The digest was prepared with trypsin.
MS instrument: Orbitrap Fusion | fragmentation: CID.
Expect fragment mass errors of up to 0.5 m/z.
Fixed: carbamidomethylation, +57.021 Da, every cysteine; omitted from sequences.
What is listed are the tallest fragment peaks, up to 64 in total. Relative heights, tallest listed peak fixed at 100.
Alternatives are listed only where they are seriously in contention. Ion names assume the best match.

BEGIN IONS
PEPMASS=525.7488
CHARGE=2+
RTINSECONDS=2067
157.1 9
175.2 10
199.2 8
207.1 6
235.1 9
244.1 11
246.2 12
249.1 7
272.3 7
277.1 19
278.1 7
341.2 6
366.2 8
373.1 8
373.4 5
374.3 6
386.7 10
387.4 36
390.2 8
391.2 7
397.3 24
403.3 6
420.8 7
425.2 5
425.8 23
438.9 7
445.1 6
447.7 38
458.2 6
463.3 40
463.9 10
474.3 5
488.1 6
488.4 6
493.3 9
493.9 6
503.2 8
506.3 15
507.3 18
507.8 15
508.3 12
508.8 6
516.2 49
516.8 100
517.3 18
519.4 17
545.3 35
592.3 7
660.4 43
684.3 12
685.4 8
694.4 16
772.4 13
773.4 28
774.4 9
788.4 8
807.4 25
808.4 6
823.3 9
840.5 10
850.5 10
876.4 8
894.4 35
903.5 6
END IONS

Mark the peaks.
516.8 -> prec-H2O++, 660.4 -> y7, 447.7 -> y9++, 894.4 -> y9, 545.3 -> y6, 807.4 -> y8, 506.3 -> b5, 246.2 -> y2, 244.1 -> b3, 175.2 -> y1, 157.1 -> b2, 788.4 -> b9-NH3, 391.2 -> b4, 374.3 -> y4, 808.4 -> y8 isotope

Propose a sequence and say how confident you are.
  GVSFDGNGAAR	99%

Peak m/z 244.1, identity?
m/z 244.1 is identified as b3, representing the first 3 residues (GVS), charge 1+.